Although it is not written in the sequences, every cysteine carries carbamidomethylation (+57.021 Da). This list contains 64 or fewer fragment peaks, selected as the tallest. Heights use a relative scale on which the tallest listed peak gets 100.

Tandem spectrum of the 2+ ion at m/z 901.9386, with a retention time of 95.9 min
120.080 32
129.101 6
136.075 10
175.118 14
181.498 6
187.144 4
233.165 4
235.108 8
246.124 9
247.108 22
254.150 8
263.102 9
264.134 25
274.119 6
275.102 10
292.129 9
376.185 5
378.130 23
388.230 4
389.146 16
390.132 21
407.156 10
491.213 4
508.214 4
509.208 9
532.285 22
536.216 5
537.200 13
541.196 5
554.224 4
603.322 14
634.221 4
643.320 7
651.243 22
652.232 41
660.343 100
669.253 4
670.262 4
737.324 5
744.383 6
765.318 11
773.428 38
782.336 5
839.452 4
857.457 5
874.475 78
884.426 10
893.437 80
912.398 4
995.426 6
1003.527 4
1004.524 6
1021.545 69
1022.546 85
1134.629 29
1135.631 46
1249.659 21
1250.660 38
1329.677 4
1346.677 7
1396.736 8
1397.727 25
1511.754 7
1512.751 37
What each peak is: y1 175.118; y4 388.230; y6 532.285; y7 603.322; y8 660.343; y9 773.428; y10 874.475; y11 1021.545; y12 1134.629; y13 1249.659; y14 1396.736; y15 1511.754; b2 292.129; b3 407.156; b4 554.224; b5 669.253; b6 782.336; y8-NH3 643.320; y11-H2O 1003.527; y11-NH3 1004.524; b2-H2O 274.119; b2-NH3 275.102; b3-H2O 389.146; b3-NH3 390.132; b4-H2O 536.216; b4-NH3 537.200; b5-H2O 651.243; b5-NH3 652.232; a2 264.134; int(DF-CO) 235.108; int(DF) 263.102; int(FDL) 376.185; int(DFD) 378.130; int(DFDL) 491.213; int(YDFD) 541.196; immonium F 120.080; immonium Y 136.075; y11 13C 1022.546
Putative peptide: QYDFDLFTIGAGSGGVR
Probability: 99%
PTMs: none
Theoretical neutral mass: 1801.8635 Da
Precursor error: -0.5 ppm
Intensity explained: 68%
Neutral mass: 1801.863 Da

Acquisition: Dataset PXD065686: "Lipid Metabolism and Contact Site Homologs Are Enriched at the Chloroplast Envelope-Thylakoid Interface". The sample comes from Lathyrus oleraceus. Recorded for this sample: material: chloroplast membrane fraction; extract: sucrose gradient membrane fraction, in-gel tryptic digest. Protein cleavage by trypsin. Spectrometer: Orbitrap Eclipse.